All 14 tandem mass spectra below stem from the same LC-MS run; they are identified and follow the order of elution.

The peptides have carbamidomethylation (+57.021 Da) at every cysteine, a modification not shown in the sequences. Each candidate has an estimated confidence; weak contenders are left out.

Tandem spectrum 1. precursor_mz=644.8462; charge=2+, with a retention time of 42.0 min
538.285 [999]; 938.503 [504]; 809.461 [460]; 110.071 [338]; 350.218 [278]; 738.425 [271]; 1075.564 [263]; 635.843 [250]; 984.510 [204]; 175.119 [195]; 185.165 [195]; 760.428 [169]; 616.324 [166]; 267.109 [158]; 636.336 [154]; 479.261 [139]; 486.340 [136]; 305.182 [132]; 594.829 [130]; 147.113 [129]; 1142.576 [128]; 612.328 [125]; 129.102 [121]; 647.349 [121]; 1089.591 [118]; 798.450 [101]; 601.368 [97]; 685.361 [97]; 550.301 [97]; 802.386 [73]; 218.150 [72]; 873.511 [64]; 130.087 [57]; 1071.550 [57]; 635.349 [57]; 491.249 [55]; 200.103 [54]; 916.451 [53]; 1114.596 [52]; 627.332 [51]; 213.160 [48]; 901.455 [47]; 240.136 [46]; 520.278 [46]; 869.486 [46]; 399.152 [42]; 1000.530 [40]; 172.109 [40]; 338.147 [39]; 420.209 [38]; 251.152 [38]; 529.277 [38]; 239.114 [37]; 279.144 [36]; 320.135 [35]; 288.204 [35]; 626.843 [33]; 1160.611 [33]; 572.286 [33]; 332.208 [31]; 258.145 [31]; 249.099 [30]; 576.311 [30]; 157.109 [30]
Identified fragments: 147.113: y1; 218.150: y2; 305.182: y3; 420.209: y4; 491.249: y5; 572.286: b5; 685.361: b6; 798.450: b7; 869.486: b8; 984.510: b9; 1071.550: b10; 1142.576: b11; 129.102: y1-18; 130.087: y1-17; 916.451: y9-17; 635.843: precursor-18(2+); 636.336: precursor-17(2+)
Candidates: {"RQASEIIADSAK": "almost certain, 99%"}
Modifications: none | Matched intensity: 22% | Observed mass: 1287.678 Da

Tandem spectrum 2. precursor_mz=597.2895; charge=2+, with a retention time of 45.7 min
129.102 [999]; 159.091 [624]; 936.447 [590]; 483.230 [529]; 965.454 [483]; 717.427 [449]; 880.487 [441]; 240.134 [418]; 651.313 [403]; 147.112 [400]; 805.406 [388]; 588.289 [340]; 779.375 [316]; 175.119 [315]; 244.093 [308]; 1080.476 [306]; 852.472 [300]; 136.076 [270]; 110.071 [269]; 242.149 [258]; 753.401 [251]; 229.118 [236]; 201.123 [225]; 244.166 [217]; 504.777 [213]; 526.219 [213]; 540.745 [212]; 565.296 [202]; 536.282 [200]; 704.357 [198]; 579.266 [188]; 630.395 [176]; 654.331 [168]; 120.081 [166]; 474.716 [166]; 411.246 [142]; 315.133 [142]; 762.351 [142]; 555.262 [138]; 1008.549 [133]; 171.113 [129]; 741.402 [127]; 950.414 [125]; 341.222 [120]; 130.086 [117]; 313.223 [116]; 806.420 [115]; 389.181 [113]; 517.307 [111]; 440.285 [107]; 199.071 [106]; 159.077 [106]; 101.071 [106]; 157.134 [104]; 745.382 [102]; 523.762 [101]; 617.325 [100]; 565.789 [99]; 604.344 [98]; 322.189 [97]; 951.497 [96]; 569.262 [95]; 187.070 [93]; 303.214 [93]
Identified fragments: 147.112: y1; 536.282: y4; 651.313: y5; 779.375: y6; 965.454: y7; 483.230: y7(2+); 1080.476: y8; 540.745: y8(2+); 229.118: b2; 129.102: y1-18; 130.086: y1-17; 762.351: y6-17; 474.716: y7-17(2+); 201.123: a2; 588.289: precursor-18(2+); 101.071: imm Q; 159.091: imm W
Candidates: {"LDWQDCTKK": "highly likely, 90%"}
Modifications: only the fixed ones | Matched intensity: 39% | Observed mass: 1192.564 Da
Probable second peptide in the scan: VAAVVVVHENR [z=2] - 171.113: b2; 175.119: y1; 242.149: b3; 440.285: b5; 555.262: y4; 654.331: y5; 753.401: y6; 852.472: y7

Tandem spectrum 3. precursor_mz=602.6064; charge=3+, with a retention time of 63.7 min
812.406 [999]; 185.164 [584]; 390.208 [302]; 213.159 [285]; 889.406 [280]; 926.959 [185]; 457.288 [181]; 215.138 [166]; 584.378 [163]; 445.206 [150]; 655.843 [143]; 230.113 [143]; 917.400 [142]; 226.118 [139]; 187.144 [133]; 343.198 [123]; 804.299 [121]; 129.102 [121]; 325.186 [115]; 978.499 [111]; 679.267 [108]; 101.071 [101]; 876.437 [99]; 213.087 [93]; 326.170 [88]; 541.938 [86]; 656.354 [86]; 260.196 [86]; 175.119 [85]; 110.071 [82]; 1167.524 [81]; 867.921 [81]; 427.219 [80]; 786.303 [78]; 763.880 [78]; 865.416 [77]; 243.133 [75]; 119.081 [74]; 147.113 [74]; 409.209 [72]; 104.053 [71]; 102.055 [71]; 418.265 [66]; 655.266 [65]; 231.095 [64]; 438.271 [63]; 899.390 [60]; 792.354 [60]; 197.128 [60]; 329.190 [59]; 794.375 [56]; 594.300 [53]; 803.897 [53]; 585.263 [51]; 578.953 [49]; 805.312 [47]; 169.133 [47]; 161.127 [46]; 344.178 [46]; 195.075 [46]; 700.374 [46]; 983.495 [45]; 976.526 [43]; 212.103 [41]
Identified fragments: 147.113: y1; 679.267: y5; 792.354: y6; 889.406: y7; 445.206: y7(2+); 917.400: b7; 129.102: y1-18; 655.266: b5-18; 786.303: b6-18; 899.390: b7-18; 102.055: a1; 231.095: a2; 101.071: imm Q; 104.053: imm M
Candidates: {"EEEREMLPLCEDQK": "highly likely, 90%"}
Modifications: only the fixed ones | Matched intensity: 19% | Observed mass: 1804.797 Da

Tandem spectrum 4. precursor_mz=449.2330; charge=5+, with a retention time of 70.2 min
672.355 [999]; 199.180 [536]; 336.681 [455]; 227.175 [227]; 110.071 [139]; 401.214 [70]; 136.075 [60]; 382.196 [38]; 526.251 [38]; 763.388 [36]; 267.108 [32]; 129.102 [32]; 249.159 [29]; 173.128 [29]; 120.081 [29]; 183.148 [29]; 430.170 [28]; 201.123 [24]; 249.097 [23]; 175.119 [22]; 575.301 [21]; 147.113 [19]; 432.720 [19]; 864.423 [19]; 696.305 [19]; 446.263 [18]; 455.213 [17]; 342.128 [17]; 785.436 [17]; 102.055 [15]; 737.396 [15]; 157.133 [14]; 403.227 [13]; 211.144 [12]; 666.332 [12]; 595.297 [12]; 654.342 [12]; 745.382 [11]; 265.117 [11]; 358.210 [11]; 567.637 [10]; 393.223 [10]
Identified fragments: 175.119: y1; 401.214: y3; 595.297: y5; 666.332: y6; 763.388: y7; 382.196: y7(2+); 432.720: y8(2+); 745.382: y13(2+); 249.159: a2; 102.055: imm E; 110.071: imm H; 120.081: imm F; 136.075: imm Y
Candidates: {"LYEHPIFLEHVTPAGHPER": "highly likely, 90%"}
Modifications: none | Matched intensity: 15% | Observed mass: 2241.129 Da

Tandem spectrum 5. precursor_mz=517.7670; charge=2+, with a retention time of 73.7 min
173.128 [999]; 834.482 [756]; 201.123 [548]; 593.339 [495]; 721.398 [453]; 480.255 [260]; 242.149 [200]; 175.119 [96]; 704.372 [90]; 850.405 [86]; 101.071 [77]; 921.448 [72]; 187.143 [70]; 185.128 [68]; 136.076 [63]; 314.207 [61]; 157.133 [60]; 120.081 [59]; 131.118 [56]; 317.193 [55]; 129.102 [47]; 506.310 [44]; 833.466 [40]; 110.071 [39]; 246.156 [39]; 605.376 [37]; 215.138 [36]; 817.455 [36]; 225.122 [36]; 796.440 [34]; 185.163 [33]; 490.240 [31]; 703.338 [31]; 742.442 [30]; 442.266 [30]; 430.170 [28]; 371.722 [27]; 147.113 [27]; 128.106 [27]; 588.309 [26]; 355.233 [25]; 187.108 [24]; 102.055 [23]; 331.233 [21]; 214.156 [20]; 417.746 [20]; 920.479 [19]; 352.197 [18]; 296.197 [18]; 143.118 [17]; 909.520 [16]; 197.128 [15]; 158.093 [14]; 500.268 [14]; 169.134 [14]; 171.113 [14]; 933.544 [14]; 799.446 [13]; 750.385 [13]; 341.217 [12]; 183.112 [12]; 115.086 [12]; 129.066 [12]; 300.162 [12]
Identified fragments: 175.119: y1; 588.309: y5; 703.338: y6; 850.405: y7; 921.448: y8; 185.128: b2; 158.093: y1-17; 157.133: a2; 120.081: imm F
Candidates: {"IAFDNLADR": "highly likely, 90%"}
Modifications: none | Matched intensity: 9% | Observed mass: 1033.519 Da
Probable second peptide in the scan: TVLQLYAAR [z=2] - 201.123: b2; 246.156: y2; 314.207: b3; 317.193: y3; 442.266: b4; 480.255: y4; 593.339: y5; 721.398: y6; 834.482: y7; 933.544: y8

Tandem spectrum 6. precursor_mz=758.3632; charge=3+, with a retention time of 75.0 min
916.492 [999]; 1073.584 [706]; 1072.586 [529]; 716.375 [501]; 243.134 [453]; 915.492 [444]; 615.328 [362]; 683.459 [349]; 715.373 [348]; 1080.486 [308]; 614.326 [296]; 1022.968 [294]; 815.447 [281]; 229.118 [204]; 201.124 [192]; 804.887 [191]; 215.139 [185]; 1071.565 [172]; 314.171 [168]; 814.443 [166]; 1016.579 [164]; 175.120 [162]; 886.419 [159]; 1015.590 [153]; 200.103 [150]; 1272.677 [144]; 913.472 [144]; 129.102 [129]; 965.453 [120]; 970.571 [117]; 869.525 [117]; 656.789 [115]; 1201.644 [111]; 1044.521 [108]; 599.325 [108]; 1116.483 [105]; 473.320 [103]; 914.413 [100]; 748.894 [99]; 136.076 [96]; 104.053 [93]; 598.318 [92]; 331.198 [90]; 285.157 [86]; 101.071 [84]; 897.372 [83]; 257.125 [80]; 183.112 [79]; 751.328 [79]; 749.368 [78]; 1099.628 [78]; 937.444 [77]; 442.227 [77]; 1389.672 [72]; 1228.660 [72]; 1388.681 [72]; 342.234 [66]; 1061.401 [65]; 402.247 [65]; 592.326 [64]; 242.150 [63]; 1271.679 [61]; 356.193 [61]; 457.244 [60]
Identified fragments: 751.328: y6; 1116.483: y9; 1080.486: y19(2+); 913.472: b9; 457.244: b9(2+); 1044.521: b10; 129.102: y1-18; 897.372: y7-17; 914.413: y16-18(2+); 101.071: imm Q; 104.053: imm M; 136.076: imm Y
Candidates: {"LKDAQNTAAMLTTYNEVDM(ox)K": "highly likely, 90%"}
Modifications: oxidation on M19 | Matched intensity: 12% | Observed mass: 2272.068 Da
Probable second peptide in the scan: LEAQGVTVTPDNLR [z=2] - 175.120: y1; 243.134: b2; 314.171: b3; 402.247: y3; 442.227: b4; 598.318: b6; 614.326: y5; 715.373: y6; 814.443: y7; 915.492: y8

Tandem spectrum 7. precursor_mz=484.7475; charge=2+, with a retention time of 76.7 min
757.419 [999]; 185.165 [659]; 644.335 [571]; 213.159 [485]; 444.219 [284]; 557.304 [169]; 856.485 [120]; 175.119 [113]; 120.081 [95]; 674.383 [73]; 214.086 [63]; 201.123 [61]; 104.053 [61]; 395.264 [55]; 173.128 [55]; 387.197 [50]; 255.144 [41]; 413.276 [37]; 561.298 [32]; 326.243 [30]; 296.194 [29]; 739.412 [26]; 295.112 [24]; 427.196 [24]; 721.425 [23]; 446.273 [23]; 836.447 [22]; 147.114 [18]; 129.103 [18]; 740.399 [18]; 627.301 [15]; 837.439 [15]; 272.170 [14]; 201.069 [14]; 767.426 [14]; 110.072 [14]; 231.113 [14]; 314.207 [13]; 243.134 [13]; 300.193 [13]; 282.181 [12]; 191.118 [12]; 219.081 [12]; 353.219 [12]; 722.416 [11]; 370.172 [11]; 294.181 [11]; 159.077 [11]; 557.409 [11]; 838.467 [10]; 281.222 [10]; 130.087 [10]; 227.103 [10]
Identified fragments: 175.119: y1; 446.273: y4; 561.298: y5; 674.383: y6; 295.112: b2; 231.113: b2-64; 104.053: imm M; 120.081: imm F
Candidates: {"FM(ox)IDALSR": "highly likely, 90%"}
Modifications: oxidation on M2 | Matched intensity: 10% | Observed mass: 967.480 Da
Probable second peptide in the scan: IVISLGPDR [z=2] - 213.159: b2; 326.243: b3; 387.197: y3; 413.276: b4; 444.219: y4; 557.304: y5; 644.335: y6; 757.419: y7; 856.485: y8

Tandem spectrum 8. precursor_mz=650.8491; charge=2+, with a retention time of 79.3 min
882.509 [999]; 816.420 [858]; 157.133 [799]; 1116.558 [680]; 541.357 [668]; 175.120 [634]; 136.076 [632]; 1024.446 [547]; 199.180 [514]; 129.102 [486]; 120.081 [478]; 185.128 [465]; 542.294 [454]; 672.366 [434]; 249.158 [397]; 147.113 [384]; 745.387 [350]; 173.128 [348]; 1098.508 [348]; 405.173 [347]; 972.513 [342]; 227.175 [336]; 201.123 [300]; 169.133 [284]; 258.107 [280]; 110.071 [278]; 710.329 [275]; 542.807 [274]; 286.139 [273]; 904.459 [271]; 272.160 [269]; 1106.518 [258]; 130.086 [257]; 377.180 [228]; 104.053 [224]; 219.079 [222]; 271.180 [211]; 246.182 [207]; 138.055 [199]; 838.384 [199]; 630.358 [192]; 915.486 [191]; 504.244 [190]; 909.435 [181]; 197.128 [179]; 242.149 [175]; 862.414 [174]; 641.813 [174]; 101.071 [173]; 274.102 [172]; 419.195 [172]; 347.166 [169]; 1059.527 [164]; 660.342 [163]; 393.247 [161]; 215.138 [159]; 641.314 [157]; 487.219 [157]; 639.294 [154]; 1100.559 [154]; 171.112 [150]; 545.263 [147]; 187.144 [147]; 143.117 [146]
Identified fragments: 175.120: y1; 347.166: y3; 630.358: y6; 745.387: y7; 816.420: y8; 915.486: y9; 972.513: y10; 1059.527: y11; 1116.558: y12; 185.128: b2; 242.149: b3; 157.133: a2; 286.139: int VAD
Candidates: {"ALGSGVADLAVGDR": "almost certain, 99%"}
Modifications: none | Matched intensity: 26% | Observed mass: 1299.684 Da
Probable second peptide in the scan: LYDAQAFEGMR [z=2] - 639.294: y5; 710.329: y6; 838.384: y7; 1024.446: y9

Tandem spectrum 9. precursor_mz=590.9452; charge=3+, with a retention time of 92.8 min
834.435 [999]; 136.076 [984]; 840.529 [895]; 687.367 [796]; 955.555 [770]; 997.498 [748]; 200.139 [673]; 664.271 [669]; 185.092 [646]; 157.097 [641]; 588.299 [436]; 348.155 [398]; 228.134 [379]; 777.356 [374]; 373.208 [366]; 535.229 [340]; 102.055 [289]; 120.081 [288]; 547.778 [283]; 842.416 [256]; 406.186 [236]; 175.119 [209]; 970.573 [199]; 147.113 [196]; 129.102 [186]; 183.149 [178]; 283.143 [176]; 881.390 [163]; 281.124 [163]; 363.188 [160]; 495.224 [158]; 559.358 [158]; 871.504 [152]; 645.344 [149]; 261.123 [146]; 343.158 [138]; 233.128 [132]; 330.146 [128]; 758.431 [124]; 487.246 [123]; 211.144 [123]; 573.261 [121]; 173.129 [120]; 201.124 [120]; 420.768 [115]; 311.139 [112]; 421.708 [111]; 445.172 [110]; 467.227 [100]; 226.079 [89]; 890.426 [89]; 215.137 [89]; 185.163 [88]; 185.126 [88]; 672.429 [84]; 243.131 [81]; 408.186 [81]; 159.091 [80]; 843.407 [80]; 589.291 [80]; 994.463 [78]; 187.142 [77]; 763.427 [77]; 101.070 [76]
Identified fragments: 175.119: y1; 406.186: y3; 535.229: y4; 664.271: y5; 777.356: y6; 890.426: y7; 201.124: b2; 881.390: b8; 994.463: b9; 173.129: a2; 102.055: imm E; 136.076: imm Y
Candidates: {"ISYATSEELLEEACR": "almost certain, 99%"}
Modifications: only the fixed ones | Matched intensity: 22% | Observed mass: 1769.814 Da
Probable second peptide in the scan: NIDPAILVTAR [z=2] - 228.134: b2; 343.158: b3; 559.358: y5; 840.529: y8; 955.555: y9

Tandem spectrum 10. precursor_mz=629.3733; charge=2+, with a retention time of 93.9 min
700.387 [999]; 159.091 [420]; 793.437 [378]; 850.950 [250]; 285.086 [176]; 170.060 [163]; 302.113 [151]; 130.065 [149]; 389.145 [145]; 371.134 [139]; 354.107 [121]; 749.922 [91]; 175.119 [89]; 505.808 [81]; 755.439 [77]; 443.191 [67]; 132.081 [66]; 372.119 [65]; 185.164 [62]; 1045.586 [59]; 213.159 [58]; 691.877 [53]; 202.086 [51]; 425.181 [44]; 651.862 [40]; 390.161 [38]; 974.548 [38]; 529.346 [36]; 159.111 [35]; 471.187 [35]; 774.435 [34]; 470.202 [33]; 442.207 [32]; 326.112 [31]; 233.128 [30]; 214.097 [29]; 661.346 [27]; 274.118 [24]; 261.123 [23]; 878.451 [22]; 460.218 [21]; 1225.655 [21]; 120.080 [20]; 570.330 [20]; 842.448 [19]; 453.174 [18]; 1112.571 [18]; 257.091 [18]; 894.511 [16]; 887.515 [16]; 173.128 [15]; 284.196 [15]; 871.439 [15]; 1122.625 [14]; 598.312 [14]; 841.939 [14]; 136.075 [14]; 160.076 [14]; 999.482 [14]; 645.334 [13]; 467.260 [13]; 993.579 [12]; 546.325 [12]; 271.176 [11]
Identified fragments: 546.325: y6; 661.346: y7; 774.435: y8; 887.515: y9; 974.548: y10; 1045.586: y11; 213.159: b2; 284.196: b3; 271.176: y3-18; 185.164: a2
Candidates: {"VLASLLDSGIAAK": "highly likely, 90%"}
Modifications: none | Matched intensity: 7% | Observed mass: 1256.732 Da

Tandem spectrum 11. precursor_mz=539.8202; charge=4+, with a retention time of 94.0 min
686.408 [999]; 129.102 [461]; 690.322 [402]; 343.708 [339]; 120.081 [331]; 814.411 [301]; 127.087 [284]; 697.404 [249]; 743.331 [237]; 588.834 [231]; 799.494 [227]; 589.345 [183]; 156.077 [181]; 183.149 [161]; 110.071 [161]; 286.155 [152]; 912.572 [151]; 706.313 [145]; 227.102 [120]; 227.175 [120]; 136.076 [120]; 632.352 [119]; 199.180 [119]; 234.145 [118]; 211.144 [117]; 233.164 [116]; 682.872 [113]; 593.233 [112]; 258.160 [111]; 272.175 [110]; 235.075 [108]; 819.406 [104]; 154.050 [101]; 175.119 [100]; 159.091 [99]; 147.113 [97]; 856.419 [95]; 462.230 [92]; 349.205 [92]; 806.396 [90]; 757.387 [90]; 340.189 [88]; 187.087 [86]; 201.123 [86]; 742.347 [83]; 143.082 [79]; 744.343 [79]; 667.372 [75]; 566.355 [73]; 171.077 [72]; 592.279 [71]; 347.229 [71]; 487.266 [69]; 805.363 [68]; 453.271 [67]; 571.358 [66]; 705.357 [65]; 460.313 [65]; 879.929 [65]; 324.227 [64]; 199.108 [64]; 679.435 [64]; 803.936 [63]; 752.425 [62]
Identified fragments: 175.119: y1; 588.834: y10(2+); 632.352: y11(2+); 682.872: y12(2+); 803.936: y14(2+); 211.144: b2; 324.227: b3; 679.435: b6; 487.266: y4-18; 697.404: y6-18; 349.205: y6-18(2+); 183.149: a2; 110.071: imm H
Candidates: {"LPLLLELTSPAHRPIQTTR": "highly likely, 90%"}
Modifications: none | Matched intensity: 17% | Observed mass: 2155.252 Da
Probable second peptide in the scan: NPDEHIILPEIISK [z=3] - 147.113: y1; 234.145: y2; 347.229: y3; 460.313: y4; 593.233: b5; 686.408: y6; 706.313: b6; 799.494: y7; 912.572: y8

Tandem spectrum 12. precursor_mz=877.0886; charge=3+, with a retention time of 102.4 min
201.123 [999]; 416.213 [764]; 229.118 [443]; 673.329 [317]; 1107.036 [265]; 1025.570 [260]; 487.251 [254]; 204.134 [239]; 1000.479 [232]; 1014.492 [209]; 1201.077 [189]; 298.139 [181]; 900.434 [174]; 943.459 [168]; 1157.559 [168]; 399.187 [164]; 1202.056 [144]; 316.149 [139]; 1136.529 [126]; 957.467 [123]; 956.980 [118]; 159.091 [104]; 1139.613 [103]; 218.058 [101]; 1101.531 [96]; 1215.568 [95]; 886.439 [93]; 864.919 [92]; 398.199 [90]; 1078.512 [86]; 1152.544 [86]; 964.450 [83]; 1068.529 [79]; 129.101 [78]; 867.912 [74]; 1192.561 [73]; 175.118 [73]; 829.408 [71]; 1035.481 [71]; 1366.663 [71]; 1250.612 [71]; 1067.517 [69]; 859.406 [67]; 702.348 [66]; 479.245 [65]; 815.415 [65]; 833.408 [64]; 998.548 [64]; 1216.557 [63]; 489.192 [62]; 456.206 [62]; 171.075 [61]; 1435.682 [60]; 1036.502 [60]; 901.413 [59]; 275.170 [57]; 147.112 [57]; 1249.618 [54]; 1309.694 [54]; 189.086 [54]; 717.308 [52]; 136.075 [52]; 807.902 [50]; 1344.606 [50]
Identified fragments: 147.112: y1; 204.134: y2; 416.213: y4; 487.251: y5; 673.329: y6; 829.408: y8; 886.439: y9; 943.459: y10; 1000.479: y11; 1101.531: y12; 1215.568: y13; 1344.606: y14; 864.919: y17(2+); 900.434: y18(2+); 956.980: y19(2+); 1014.492: y20(2+); 1078.512: y21(2+); 1107.036: y22(2+); 1157.559: y23(2+); 1201.077: y24(2+); 229.118: b2; 316.149: b3; 717.308: b7; 901.413: b9; 129.101: y1-18; 398.199: y4-18; 1192.561: y24-17(2+); 298.139: b3-18; 399.187: b4-18; 456.206: b5-18; 201.123: a2; 171.075: int ST-18; 189.086: int ST; 159.091: imm W
Candidates: {"DLSTGQDLADRIENTGGGGVWAPDGK": "almost certain, 99%"}
Modifications: none | Matched intensity: 72% | Observed mass: 2628.244 Da

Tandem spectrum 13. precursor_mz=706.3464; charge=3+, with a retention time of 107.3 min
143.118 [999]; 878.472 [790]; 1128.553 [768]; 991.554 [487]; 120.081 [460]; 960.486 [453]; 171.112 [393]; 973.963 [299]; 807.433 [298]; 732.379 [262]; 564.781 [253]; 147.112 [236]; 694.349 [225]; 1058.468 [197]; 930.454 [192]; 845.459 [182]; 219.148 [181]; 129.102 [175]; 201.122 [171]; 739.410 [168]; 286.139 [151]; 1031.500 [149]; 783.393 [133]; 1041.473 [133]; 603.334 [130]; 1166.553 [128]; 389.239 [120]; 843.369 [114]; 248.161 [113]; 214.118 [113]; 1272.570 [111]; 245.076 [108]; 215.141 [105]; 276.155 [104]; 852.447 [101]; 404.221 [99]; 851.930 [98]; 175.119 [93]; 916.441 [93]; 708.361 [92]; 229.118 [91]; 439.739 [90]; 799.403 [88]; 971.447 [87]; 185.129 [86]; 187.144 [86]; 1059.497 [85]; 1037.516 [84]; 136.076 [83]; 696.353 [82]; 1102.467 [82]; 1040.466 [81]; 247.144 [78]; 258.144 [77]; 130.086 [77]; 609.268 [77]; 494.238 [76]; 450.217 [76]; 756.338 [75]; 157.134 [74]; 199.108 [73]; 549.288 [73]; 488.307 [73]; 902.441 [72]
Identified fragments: 147.112: y1; 276.155: y2; 389.239: y3; 488.307: y4; 603.334: y5; 732.379: y6; 845.459: y7; 960.486: y8; 851.930: y15(2+); 916.441: y16(2+); 973.963: y17(2+); 171.112: b2; 286.139: b3; 971.447: b9; 1058.468: b10; 1272.570: b12; 129.102: y1-18; 130.086: y1-17; 1040.466: b10-18; 143.118: a2; 258.144: a3
Candidates: {"GLDELDRGDSVDLEDVLEK": "almost certain, 99%"}
Modifications: none | Matched intensity: 39% | Observed mass: 2116.017 Da
Probable second peptide in the scan: KGPAPENLAIPTFSFVSDTK [z=3] - 248.161: y2; 450.217: y4; 549.288: y5; 694.349: b7; 696.353: y6; 807.433: b8; 878.472: b9; 930.454: y8; 991.554: b10; 1031.500: y9; 1128.553: y10

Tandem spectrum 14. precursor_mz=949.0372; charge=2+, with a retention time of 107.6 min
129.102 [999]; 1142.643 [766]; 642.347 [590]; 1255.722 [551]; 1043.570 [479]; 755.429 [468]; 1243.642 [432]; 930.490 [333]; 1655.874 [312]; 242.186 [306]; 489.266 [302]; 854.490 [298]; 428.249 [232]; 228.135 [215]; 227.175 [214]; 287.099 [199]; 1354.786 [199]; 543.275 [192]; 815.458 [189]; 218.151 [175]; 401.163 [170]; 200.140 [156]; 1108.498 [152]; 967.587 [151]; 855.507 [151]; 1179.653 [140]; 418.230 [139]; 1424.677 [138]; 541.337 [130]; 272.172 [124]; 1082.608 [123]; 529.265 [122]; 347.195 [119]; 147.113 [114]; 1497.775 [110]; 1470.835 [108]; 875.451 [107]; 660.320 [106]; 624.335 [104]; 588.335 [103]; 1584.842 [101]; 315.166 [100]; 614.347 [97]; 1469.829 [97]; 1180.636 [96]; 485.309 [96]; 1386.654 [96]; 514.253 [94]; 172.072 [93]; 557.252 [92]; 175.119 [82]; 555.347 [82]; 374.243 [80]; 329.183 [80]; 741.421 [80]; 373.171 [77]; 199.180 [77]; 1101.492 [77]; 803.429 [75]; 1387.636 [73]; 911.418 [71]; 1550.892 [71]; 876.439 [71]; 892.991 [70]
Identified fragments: 147.113: y1; 218.151: y2; 347.195: y3; 418.230: y4; 489.266: y5; 588.335: y6; 815.458: y8; 930.490: y9; 1043.570: y10; 1142.643: y11; 1255.722: y12; 1354.786: y13; 1469.829: y14; 1584.842: y15; 1655.874: y16; 242.186: b2; 428.249: b4; 543.275: b5; 642.347: b6; 755.429: b7; 854.490: b8; 967.587: b9; 1082.608: b10; 1550.892: b15; 129.102: y1-18; 200.140: y2-18; 329.183: y3-18; 624.335: b6-18; 614.347: a6; 228.135: int NL; 315.166: int KAD; 401.163: int ADDV; 1470.835: y14 iso1
Candidates: {"IKADDVIVIDNLVAAEAK": "almost certain, 99%"}
Modifications: none | Matched intensity: 70% | Observed mass: 1896.060 Da

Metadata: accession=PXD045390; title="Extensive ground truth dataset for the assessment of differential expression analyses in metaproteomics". Protease used: trypsin. The mass spectrometer used was Orbitrap Exploris 480, with HCD as the fragmentation method.